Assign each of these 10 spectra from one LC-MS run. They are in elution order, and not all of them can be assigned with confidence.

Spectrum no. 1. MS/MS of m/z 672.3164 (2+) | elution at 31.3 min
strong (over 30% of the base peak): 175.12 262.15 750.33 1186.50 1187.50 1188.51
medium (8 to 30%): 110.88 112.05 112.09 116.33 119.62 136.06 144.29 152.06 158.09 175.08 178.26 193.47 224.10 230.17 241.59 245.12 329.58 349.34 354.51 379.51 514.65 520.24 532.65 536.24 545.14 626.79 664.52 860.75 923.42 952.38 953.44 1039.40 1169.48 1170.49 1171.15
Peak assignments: 750.33 y6, 175.12 y1, 262.15 y2, 158.09 y1-NH3, 112.09 immonium R-NH3, 520.24 y4, 953.44 b6, 245.12 y2-NH3, 952.38 y8
Putative peptide: (+304.21)-SSDTEEESR
Estimated confidence: 95%
Bond coverage: 6 of 8; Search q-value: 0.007; Source protein: Serine/Arginine-related protein 53 (RSRC1, Q96IZ7); Organism: Homo sapiens

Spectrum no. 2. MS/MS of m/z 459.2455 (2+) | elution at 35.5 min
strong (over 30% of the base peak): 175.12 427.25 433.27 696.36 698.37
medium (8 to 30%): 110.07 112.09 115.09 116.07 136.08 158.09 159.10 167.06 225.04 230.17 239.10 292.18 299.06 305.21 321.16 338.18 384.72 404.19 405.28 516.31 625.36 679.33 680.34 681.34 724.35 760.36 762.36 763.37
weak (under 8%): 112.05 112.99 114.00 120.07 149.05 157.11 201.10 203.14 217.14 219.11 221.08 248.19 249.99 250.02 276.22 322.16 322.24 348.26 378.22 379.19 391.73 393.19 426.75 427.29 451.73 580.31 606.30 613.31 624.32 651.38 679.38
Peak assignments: nothing assigned
Putative peptide: no reliable match

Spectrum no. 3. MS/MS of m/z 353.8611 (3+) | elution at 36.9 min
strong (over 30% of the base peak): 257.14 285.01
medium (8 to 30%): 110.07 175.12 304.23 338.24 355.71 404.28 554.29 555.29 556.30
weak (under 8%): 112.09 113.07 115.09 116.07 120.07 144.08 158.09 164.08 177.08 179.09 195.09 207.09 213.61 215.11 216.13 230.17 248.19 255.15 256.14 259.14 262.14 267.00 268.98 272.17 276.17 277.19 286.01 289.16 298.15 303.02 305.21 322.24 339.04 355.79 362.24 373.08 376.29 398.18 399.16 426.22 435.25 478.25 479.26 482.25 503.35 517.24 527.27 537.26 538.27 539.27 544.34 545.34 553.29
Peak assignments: nothing assigned
Putative peptide: no reliable match

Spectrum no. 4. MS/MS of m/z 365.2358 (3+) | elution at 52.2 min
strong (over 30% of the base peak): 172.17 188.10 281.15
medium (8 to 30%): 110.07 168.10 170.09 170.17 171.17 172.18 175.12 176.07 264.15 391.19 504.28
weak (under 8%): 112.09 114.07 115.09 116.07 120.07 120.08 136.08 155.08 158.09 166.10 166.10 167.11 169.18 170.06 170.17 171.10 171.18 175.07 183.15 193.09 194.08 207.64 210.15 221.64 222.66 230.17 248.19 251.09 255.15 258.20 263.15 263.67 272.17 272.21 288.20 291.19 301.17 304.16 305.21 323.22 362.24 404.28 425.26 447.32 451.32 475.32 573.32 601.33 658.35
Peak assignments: nothing assigned
Putative peptide: unknown

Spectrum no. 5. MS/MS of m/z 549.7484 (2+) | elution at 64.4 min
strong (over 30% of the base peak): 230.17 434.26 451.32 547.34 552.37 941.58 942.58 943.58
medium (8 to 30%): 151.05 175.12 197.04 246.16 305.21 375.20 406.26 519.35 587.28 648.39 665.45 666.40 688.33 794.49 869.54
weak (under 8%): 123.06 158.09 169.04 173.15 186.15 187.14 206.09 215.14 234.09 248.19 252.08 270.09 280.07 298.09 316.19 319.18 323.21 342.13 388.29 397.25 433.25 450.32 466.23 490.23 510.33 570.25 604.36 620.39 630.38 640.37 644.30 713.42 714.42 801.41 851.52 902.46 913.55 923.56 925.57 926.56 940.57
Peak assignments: 587.28 y5, 246.16 y2, 375.20 y3, 175.12 y1, 570.25 y5-NH3, 490.23 y4, 158.09 y1-NH3
Putative peptide: (+42.01)-M(+15.99)QPPPDEAR
Estimated confidence: 65%

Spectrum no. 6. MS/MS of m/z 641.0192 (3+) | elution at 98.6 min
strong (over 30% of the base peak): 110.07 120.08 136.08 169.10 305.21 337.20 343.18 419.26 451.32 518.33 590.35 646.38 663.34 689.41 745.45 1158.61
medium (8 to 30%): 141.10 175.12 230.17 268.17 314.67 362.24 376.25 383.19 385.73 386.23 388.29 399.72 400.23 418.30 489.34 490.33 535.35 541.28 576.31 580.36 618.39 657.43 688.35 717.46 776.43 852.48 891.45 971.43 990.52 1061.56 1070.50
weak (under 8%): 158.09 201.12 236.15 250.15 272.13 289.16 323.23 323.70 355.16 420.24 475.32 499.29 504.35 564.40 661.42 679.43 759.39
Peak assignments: nothing assigned
Putative peptide: no confident match

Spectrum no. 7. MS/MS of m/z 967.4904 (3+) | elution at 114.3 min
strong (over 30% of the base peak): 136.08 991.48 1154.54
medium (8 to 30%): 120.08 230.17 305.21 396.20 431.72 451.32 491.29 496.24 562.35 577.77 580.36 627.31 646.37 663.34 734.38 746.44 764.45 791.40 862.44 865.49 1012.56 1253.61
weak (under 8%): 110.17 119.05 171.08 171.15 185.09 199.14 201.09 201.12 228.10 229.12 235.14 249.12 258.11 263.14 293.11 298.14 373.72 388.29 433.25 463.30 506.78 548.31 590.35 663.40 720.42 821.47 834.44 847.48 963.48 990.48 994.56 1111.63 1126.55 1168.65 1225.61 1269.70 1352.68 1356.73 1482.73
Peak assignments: nothing assigned
Putative peptide: no reliable match

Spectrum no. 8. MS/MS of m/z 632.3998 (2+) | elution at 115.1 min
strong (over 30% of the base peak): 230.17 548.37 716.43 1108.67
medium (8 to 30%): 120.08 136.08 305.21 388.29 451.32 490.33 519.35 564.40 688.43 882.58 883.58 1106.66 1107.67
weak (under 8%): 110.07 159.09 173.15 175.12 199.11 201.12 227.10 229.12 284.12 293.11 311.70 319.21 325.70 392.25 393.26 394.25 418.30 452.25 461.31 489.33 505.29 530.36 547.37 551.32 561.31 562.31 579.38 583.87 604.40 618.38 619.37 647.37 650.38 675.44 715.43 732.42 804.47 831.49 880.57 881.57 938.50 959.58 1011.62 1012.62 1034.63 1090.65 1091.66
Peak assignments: nothing assigned
Putative peptide: none found

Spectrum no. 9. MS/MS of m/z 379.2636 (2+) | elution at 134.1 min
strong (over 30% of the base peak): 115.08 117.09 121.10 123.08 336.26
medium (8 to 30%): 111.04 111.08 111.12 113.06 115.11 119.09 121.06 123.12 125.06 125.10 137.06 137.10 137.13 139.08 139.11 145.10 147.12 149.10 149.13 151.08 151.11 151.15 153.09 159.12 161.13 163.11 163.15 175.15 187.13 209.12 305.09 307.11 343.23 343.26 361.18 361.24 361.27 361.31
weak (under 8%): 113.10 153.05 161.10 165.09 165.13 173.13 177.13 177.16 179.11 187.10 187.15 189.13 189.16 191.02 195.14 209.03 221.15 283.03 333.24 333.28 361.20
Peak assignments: nothing assigned
Putative peptide: no reliable match

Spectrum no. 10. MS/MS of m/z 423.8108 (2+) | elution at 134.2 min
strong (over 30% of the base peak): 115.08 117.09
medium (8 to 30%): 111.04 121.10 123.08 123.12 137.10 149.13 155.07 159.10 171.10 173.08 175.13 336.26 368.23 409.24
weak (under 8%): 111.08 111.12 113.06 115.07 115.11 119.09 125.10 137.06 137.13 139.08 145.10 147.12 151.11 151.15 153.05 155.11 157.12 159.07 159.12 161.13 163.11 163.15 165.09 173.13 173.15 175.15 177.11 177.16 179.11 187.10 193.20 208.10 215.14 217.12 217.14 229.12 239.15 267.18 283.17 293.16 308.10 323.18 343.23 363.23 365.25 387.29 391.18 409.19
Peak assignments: nothing assigned
Putative peptide: unassigned

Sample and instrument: Origin (species): Homo sapiens. Proteins were subjected to digestion with trypsin. Which instrument and fragmentation? Orbitrap Exploris 480 and HCD.